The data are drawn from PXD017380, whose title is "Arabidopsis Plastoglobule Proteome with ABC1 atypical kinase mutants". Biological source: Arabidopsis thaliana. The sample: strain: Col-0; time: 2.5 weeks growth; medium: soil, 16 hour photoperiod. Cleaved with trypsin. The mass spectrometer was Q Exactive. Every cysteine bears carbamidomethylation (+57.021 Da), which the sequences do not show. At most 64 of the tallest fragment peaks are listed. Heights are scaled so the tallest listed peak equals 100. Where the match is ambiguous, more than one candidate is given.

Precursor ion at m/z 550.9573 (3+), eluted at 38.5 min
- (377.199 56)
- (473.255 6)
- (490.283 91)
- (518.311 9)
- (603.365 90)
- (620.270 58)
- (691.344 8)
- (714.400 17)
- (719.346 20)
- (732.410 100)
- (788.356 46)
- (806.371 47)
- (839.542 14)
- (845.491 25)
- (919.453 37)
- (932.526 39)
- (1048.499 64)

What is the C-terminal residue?
Residue: arginine (R).

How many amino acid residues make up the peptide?
A total of 14 residues.

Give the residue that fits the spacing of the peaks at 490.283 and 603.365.
The separation is 113.082, consistent with leucine or isoleucine (L/I) at residue mass 113.084.

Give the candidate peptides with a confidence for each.
KFDNDVSLEIIAMR
Probability: 0.99
Could also be: none found

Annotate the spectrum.
377.199 y3
473.255 y4-NH3
490.283 y4
603.365 y5
620.270 b5
691.344 a6
714.400 y6-H2O
719.346 b6
732.410 y6
788.356 b7-H2O
806.371 b7
845.491 y7
919.453 b8
932.526 y8
1048.499 b9

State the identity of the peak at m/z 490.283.
The peak at m/z 490.283 is the ion y4, which here means the last 4 residues (IAMR), charge 1+.

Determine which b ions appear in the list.
b5, b6, b7, b8 and b9.